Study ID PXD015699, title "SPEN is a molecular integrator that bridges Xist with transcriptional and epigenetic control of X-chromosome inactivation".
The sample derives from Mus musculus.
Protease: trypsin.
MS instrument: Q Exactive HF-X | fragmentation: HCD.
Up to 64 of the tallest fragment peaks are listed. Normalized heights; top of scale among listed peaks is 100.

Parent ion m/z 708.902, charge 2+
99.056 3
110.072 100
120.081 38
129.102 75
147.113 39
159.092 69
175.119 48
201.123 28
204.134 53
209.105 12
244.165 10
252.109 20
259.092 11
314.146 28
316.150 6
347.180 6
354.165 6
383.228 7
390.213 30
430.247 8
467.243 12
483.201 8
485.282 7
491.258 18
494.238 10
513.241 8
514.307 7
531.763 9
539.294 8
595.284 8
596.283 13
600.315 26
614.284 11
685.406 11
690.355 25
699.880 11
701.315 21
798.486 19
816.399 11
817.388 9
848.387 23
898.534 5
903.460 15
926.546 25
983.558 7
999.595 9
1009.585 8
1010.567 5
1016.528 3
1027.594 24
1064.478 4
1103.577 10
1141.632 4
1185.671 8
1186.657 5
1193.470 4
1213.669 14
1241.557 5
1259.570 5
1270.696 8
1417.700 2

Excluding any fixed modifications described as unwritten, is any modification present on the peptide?
Negative.

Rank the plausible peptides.
#1 RVTLNTLQTWGK [0.99]

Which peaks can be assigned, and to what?
y1-H2O at 129.10 | y1 at 147.11 | immonium W at 159.09 | y2 at 204.13 | y3 at 390.21 | y4 at 491.26 | b9++ at 514.31 | b6 at 685.41 | b7 at 798.49 | b8 at 926.55 | a9 at 999.60 | b9-H2O at 1009.59 | b9-NH3 at 1010.57 | b9 at 1027.59 | a10 at 1185.67 | b10 at 1213.67 | b11 at 1270.70

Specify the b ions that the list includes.
b6, b7, b8, b9, b10 and b11.

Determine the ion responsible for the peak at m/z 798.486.
The identity of the m/z 798.486 peak is b7: the first 7 residues (RVTLNTL), charge 1+.